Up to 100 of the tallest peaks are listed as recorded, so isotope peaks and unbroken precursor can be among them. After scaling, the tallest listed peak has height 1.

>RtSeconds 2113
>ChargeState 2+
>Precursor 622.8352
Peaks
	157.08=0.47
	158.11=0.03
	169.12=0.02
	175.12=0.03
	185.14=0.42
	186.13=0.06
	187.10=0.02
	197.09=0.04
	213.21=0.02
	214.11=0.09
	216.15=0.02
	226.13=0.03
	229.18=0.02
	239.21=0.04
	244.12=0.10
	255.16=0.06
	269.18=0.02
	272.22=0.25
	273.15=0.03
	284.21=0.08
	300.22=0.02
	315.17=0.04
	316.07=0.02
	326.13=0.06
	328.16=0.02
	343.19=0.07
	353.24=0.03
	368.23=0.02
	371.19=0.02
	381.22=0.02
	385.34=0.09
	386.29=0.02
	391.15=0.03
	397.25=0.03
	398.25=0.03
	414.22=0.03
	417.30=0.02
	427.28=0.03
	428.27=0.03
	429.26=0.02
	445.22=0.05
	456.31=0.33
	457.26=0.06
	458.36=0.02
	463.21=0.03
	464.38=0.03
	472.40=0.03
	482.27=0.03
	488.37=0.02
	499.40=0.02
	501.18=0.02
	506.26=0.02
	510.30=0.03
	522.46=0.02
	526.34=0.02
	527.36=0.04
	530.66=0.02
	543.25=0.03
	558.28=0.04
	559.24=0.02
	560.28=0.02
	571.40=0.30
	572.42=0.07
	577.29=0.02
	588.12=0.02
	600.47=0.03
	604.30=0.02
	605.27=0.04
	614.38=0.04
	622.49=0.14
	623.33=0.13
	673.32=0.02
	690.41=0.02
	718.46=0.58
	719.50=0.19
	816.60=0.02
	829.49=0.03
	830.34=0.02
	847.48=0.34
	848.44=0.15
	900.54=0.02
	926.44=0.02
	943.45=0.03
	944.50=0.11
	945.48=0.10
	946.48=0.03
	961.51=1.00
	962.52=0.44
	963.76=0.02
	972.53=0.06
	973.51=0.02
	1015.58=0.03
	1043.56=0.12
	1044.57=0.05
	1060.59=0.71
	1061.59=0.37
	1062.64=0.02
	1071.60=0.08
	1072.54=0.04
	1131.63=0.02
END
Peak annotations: y8 (961.51), y9 (1060.59), y6 (718.46), a2 (157.08), y8 iso1 (962.52), b2 (185.14), y9 iso1 (1061.59), y7 (847.48), y4 (456.31), y5 (571.40), y2 (272.22), y6 iso1 (719.50), y7 iso1 (848.44), y9-NH3 (1043.56), y8-NH3 (944.50), y3 (385.34), b3 (284.21), y5 iso1 (572.42), y2-NH3 (255.16), y4 iso1 (457.26), y9-NH3 iso1 (1044.57), b5 (527.36), y1 (175.12), y7-H2O (829.49), b4 (398.25), b5-NH3 (510.30), b4-NH3 (381.22), y7-H2O iso1 (830.34), y3-NH3 (368.23), y3 iso1 (386.29)
ID: AIVNEFDALPR - 0.99
Theoretical neutral mass: 1243.6561 Da
Precursor error: -0.2 ppm
Explained intensity: 72%
Observed mass: 1243.656 Da
Order taken from the database: A1-I2

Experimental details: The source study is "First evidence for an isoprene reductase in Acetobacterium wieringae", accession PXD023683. Recorded for this sample: organism: enrichment culture (Acetobacterium wieringae and Comamonas sp.); material: cells; medium: H2/bicarbonate minimal medium; treatment: no isoprene; time: 10 days. Peptides were generated by digestion with trypsin. Spectra from Orbitrap Fusion Lumos, fragmentation method HCD. The fragment scans are low resolution (about ±0.5 m/z).